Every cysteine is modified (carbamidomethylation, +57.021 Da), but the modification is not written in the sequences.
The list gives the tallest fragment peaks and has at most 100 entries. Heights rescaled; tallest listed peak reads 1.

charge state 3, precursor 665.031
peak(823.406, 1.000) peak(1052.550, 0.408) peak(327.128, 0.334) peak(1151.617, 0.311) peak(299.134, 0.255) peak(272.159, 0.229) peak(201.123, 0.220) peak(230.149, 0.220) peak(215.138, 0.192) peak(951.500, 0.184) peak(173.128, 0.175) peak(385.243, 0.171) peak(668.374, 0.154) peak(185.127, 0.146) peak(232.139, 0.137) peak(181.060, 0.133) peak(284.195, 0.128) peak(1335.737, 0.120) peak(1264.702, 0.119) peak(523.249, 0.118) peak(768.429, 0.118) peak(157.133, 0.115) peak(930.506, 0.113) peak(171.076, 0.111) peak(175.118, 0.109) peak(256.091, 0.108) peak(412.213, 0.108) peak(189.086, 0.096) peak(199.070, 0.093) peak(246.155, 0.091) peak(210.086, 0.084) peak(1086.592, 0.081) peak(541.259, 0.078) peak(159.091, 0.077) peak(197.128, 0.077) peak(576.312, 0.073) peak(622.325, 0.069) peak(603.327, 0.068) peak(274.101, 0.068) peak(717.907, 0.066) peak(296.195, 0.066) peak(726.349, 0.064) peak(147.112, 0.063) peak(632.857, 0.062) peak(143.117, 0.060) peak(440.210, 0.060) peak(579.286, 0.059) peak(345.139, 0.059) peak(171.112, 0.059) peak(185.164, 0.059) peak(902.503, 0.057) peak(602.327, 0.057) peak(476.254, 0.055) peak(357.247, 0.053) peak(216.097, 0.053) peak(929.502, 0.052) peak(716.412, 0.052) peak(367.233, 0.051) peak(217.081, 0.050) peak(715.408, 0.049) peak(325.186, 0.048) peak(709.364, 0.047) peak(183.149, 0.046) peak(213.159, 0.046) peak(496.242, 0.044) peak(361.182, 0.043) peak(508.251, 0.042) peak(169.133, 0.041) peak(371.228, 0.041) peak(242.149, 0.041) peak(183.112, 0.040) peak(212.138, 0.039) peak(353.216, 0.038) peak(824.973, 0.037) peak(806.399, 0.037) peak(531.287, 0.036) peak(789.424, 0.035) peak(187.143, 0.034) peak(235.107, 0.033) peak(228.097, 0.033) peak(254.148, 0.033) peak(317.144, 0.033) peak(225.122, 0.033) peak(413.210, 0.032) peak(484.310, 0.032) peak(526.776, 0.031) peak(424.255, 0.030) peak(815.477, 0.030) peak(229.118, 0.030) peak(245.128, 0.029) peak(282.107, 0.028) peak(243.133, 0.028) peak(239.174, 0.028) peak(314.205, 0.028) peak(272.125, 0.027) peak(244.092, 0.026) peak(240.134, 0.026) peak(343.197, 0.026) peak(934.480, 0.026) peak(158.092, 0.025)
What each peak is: y1 = 175.118; y2 = 232.139; y3 = 361.182; y4 = 508.251; y5 = 579.286; y6 = 726.349; y7 = 823.406; y8 = 951.500; y8(2+) = 476.254; y9 = 1052.550; y9(2+) = 526.776; y10 = 1151.617; y10(2+) = 576.312; y11 = 1264.702; y11(2+) = 632.857; y12 = 1335.737; y12(2+) = 668.374; y13(2+) = 717.907; y14(2+) = 768.429; y15(2+) = 824.973; b2 = 217.081; b3 = 274.101; b4 = 345.139; y1-17 = 158.092; y8-17 = 934.480; b2-18 = 199.070; b3-18 = 256.091; b4-18 = 327.128; b5-18 = 440.210; b6-18 = 541.259; a2 = 189.086; a4 = 317.144; int VA-28 = 143.117; int AL-28 = 157.133; int VA = 171.112; int TV-28 = 173.128; int TV-18 = 183.112; int AL = 185.127; int IV-28 = 185.164; int LT-28 = 187.143; int LT-18 = 197.128; int TV = 201.123; int TK-18 = 212.138; int IV = 213.159; int LT = 215.138; int SGA = 216.097; int TK = 230.149; int GAL = 242.149; int PF = 245.128; int TVA-18 = 254.148; int TVA = 272.159; int VAI = 284.195; int LTV-18 = 296.195; int LTV = 314.205; int GALT = 343.197; int ALTV = 385.243
Proposed peptide: ESGALTVAIVTKPFAFEGR (99%)
Mods: none; Elemental formula: C91H145N23O27; Theoretical neutral mass: 1992.0680 Da; Share of listed intensity explained: 72%; Bond coverage: 17 of 18; Species: Phaeodactylum tricornutum; Observed mass: 1992.071 Da

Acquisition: Material from Phaeodactylum tricornutum was analysed. The sample: material: cells. The proteins underwent trypsin digestion. Instrument = Q Exactive Plus.